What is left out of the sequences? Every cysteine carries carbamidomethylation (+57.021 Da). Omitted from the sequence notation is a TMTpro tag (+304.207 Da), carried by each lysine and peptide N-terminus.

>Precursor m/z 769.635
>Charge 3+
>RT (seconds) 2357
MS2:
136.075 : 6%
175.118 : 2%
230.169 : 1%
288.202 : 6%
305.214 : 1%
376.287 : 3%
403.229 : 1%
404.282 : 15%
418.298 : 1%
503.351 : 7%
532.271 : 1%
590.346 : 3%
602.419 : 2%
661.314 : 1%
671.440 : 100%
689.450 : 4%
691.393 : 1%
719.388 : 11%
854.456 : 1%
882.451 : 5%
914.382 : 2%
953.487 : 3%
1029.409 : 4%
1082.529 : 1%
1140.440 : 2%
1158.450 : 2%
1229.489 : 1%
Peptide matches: {"IGDEYAEDS[Phospho]S[Phospho]DEEDIR": 0.99}
PTMs: phosphorylation on S9 and phosphorylation on S10; Formula: C82[13C]7H138N20[15N]2O45P2; Share of listed intensity explained: 24%; Bond coverage: 11 of 15; Protein: Ribosome biogenesis protein BOP1 (BOP1, Q14137); Protein's organism: Homo sapiens; Observed mass: 2305.883 Da; Residues the ladder does not order: G2-D3, D8-D11
Fragment ions: 136.075 -> immonium Y, 175.118 -> y1, 288.202 -> y2, 305.214 -> whole tag, 403.229 -> y3, 418.298 -> b1, 532.271 -> y4, 590.346 -> b3, 661.314 -> y5, 691.393 -> a4, 719.388 -> b4, 854.456 -> a5, 882.451 -> b5, 953.487 -> b6, 1082.529 -> b7

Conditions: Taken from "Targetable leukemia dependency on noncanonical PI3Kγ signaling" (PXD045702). The biological source of the sample is Homo sapiens. The sample: extract: phosphopeptide enrichment (Fe-NTA). Digestion: trypsin. The measurements used Orbitrap Fusion Lumos as the mass spectrometer and HCD for fragmentation.